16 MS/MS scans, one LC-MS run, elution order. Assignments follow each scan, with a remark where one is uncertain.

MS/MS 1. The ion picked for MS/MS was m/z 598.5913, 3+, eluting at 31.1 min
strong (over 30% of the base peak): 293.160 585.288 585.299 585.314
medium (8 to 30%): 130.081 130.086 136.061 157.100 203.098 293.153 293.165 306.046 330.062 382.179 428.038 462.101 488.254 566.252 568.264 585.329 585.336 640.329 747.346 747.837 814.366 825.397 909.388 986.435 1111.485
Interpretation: TTGRGPS[Phospho]ADGGGDPGQQR
Conf.: 0.65
Alternatives: T[Phospho]TGRGPSADGGGDPGQQR (0.15); TT[Phospho]GRGPSADGGGDPGQQR (0.05)
Fragment annotation (top candidate):
* 585.314 = y5+
* 293.160 = y5++
* 1111.485 = b13-H3PO4+
* 488.254 = y4+
* 747.346 = y16-H3PO4++
* 825.397 = b9-H3PO4+
* 986.435 = y10+

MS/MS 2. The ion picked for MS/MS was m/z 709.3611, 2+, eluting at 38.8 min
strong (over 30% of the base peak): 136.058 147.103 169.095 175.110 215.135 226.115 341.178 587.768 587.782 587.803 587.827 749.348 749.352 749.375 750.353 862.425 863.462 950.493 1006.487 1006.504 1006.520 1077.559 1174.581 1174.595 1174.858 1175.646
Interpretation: ATAPAGSLSSNGAGTR
Conf.: 0.90
Alternatives: none close
Bonds covered: 5 of 15
Fragment annotation:
* 862.425 = y9+
* 1174.581 = y13+
* 226.115 = b3-H2O+
* 341.178 = b4+
* 587.803 = y13++
* 749.352 = y8+
* 1006.487 = y11+

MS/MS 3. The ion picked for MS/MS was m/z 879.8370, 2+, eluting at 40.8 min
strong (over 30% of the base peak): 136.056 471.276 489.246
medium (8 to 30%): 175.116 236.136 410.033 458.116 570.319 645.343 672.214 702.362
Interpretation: GGDDT[Phospho]EDDATGGVAGDAR
Conf.: 0.70
Alternatives: GGDDTEDDAT[Phospho]GGVAGDAR (0.20)
Fragment annotation (top candidate):
* 489.246 = y5+
* 175.116 = y1+
* 645.343 = y7+
* 672.214 = b7-H3PO4+
* 702.362 = y8+

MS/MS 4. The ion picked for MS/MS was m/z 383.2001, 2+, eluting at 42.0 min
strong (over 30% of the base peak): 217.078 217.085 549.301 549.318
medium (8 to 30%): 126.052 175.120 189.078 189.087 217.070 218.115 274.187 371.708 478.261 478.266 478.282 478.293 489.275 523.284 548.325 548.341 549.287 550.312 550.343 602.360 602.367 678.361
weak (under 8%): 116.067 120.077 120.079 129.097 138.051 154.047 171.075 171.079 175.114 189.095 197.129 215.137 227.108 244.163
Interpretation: SEAGFVR
Conf.: 0.98
Alternatives: none close
Bonds covered: 5 of 6
Fragment annotation:
* 549.318 = y5+
* 217.085 = b2+
* 189.087 = a2+
* 478.282 = y4+
* 678.361 = y6+
* 175.120 = y1+
* 274.187 = y2+
* 120.079 = imm F

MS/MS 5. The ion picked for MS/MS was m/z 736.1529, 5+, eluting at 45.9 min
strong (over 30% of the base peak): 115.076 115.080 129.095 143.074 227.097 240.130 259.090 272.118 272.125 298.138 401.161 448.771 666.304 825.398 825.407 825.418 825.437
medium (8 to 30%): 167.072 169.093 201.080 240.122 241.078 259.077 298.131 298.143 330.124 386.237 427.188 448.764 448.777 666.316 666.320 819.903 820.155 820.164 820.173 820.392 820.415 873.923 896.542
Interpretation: AAEEPAEEKEPEPVKEPS[Phospho]PPAEDEDERPKPAAK
Conf.: 0.60
Alternatives: something else (0.40)
Fragment annotation:
* 272.125 = b3+
* 401.161 = b4+
* 825.407 = y15++
* 448.771 = y8++
* 873.923 = b16-NH3++
* 386.237 = y4+
* 896.542 = y8+

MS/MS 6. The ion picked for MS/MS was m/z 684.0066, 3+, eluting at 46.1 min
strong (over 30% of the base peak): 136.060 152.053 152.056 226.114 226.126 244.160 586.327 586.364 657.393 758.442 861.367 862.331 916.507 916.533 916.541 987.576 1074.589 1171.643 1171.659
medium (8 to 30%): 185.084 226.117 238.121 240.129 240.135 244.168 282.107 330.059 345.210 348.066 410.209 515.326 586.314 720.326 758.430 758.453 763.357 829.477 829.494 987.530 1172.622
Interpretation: QKST[Phospho]EPQPSASATAAVATPK
Conf.: 0.50
Alternatives: QKS[Phospho]TEPQPSASATAAVATPK (0.45)
Fragment annotation (top candidate):
* 758.442 = y8+
* 1171.643 = y13+
* 586.364 = y6+
* 657.393 = y7+
* 861.367 = b7-H2O+
* 862.331 = b7-NH3+
* 916.507 = y10+
* 1074.589 = y12+
* 240.135 = b2-NH3+
* 515.326 = y5+
* 586.314 = y13++
* 829.477 = y9+
* 987.530 = y11+
* 244.168 = y2+
* 345.210 = y3+

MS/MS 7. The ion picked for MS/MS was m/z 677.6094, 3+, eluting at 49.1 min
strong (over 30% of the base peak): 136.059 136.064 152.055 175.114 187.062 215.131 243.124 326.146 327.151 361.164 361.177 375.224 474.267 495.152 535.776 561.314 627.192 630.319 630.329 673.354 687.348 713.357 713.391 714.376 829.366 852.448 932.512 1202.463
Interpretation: ELGEGGGGGDEDETS[Phospho]SLGER
Conf.: 0.30
Alternatives: ELGEGGGGGDEDETSS[Phospho]LGER (0.25); something else (0.45)
Fragment annotation (top candidate):
* 474.267 = y4+
* 361.177 = y3+
* 630.319 = y6-H3PO4+
* 1202.463 = b13+

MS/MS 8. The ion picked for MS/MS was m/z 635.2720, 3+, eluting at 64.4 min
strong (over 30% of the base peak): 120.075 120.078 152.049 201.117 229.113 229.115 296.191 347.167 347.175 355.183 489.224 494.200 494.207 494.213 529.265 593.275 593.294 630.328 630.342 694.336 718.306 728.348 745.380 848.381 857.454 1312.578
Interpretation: DIIM[Oxidation]NDFDDDTVM[Oxidation]GDR
Conf.: 0.90
Alternatives: none close
Bonds covered: 5 of 15
Fragment annotation:
* 494.200 = y4+
* 120.078 = imm F
* 229.115 = b2+
* 347.167 = y3+
* 593.275 = y5+
* 718.306 = b6+

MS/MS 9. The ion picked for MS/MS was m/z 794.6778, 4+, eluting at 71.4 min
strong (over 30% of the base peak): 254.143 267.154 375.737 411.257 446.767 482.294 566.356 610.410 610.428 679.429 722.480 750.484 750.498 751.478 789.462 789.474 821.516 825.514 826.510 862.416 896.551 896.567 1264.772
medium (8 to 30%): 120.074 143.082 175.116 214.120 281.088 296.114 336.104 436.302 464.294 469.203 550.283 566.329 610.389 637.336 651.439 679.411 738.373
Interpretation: RPGALALAAAAAGDGS[Phospho]PAPDTPSALASQPPLKR
Conf.: 0.30
Alternatives: RPGALALAAAAAGDGSPAPDT[Phospho]PSALASQPPLKR (0.20); RPGALALAAAAAGDGSPAPDTPS[Phospho]ALASQPPLKR (0.10); something else (0.40)
Fragment annotation (top candidate):
* 610.410 = y5+
* 411.257 = b9++
* 375.737 = b8++
* 821.516 = b9+
* 896.551 = y8+
* 482.294 = b11++
* 679.429 = b7+
* 214.120 = internal AAA
* 651.439 = a7+
* 738.373 = y22+++

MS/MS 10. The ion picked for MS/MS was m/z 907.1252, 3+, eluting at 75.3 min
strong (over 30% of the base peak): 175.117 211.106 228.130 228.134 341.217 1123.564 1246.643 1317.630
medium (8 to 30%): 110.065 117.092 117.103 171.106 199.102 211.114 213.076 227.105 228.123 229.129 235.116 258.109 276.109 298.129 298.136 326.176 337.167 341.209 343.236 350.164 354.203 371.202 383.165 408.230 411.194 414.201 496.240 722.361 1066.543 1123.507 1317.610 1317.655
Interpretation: VQLADAYLSGAELAGHGGSSLPEAYSR
Conf.: 0.60
Alternatives: something else (0.40)
Fragment annotation:
* 228.134 = b2+
* 175.117 = y1+
* 211.106 = b2-NH3+
* 341.217 = b3+
* 496.240 = y9-H2O++
* 1317.610 = y13+
* 258.109 = internal ADA
* 298.136 = internal PEA

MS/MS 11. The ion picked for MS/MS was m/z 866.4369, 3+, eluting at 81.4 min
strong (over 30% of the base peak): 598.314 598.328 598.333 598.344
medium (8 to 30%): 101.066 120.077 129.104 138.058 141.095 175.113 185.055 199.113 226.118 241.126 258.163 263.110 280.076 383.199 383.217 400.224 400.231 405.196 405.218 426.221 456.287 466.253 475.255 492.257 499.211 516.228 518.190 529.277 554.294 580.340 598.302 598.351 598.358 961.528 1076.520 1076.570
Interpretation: WVDKIYQLM[Oxidation]DNVDSYIPTPQR
Conf.: 0.90
Alternatives: none close
Bonds covered: 5 of 20
Fragment annotation:
* 598.333 = y5+
* 400.231 = y3+
* 1076.520 = y9+
* 383.199 = y3-NH3+
* 961.528 = y8+
* 258.163 = a2+
* 475.255 = internal YIPT
* 529.277 = b4+

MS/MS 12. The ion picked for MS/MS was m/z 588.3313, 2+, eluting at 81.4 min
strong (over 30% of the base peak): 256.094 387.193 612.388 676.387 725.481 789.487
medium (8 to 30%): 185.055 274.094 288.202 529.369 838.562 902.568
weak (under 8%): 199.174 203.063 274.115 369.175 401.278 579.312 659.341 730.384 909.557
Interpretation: DSALIM[Oxidation]QLLR
Conf.: 0.90
Alternatives: none close
Bonds covered: 4 of 9
Fragment annotation:
* 676.387 = y5+
* 387.193 = b4+
* 256.094 = b3-H2O+
* 185.055 = b2-H2O+
* 288.202 = y2+
* 203.063 = b2+
* 369.175 = b4-H2O+
* 579.312 = prec-H2O++

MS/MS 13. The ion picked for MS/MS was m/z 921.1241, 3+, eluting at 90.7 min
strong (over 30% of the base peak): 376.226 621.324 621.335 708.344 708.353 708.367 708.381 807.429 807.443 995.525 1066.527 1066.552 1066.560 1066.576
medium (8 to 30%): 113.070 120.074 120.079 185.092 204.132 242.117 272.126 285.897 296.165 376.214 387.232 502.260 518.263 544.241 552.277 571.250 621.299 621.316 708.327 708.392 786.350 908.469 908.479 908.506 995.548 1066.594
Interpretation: GAASTLSESWVGDFSTVASTVSGSTTAGK
Conf.: 0.90
Alternatives: none close
Bonds covered: 7 of 28
Fragment annotation:
* 708.353 = y8+
* 1066.527 = y12+
* 621.324 = y7+
* 807.429 = y9+
* 204.132 = y2+
* 272.126 = internal VGD
* 376.214 = y4+
* 786.350 = b9-H2O+
* 908.469 = y10+
* 120.079 = imm F

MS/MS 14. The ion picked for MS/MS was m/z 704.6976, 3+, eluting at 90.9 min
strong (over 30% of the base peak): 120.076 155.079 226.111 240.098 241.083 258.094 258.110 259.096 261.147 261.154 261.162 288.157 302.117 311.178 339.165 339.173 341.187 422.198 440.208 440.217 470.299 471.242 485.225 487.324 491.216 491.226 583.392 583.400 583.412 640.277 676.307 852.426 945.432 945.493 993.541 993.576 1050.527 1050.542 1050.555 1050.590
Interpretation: EQVTSMLSSVGFTEELLNK
Conf.: 0.90
Alternatives: none close
Bonds covered: 6 of 18
Fragment annotation:
* 240.098 = b2-H2O+
* 261.154 = y2+
* 470.299 = y4-NH3+
* 1050.542 = y9+
* 241.083 = b2-NH3+
* 258.110 = b2+
* 288.157 = internal VTS
* 339.165 = b3-H2O+
* 440.217 = b4-H2O+
* 487.324 = y4+
* 676.307 = b6+
* 945.432 = b9-H2O+
* 993.541 = y8+

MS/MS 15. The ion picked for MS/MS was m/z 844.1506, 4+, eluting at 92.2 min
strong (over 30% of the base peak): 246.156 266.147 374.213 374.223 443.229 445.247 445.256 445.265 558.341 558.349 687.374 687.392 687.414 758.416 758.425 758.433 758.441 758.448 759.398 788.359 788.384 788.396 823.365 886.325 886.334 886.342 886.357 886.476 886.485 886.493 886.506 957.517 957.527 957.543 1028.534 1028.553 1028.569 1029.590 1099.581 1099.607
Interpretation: GGAAS[Phospho]PGGT[Phospho]PAPPAAADGGGEAAAAALAAAQAELAQAR
Conf.: 0.90
Alternatives: none close
Bonds covered: 10 of 37
Fragment annotation:
* 758.416 = y7+
* 558.341 = y5+
* 886.342 = b11-H3PO4+
* 886.476 = y8+
* 1028.553 = y10+
* 246.156 = y2+
* 687.374 = y6+
* 1099.581 = y11+
* 374.213 = y3+
* 445.256 = y4+
* 957.517 = y9+

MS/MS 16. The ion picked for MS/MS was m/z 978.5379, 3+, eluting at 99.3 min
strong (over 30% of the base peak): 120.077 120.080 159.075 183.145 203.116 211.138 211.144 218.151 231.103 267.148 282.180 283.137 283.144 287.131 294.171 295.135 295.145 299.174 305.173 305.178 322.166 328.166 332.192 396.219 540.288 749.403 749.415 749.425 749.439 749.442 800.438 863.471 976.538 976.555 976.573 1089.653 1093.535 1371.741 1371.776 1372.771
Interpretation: LGTGASALFFQPLATSPANILNPTFVSAK
Conf.: 0.60
Alternatives: something else (0.40)
Fragment annotation:
* 283.137 = internal PAN
* 863.471 = y8+
* 976.538 = y9+
* 1372.771 = y13+ M+1
* 120.080 = imm F
* 282.180 = internal PLA
* 540.288 = b7-H2O+
* 749.415 = y7+
* 800.438 = b9-H2O+
* 1371.776 = y13+
* 218.151 = y2+
* 299.174 = internal ANI
* 305.178 = y3+

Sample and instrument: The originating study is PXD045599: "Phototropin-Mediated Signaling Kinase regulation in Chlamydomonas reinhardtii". Sampled organism(s): Chlamydomonas reinhardtii. Protease used: trypsin. The instrument used was TripleTOF 5600.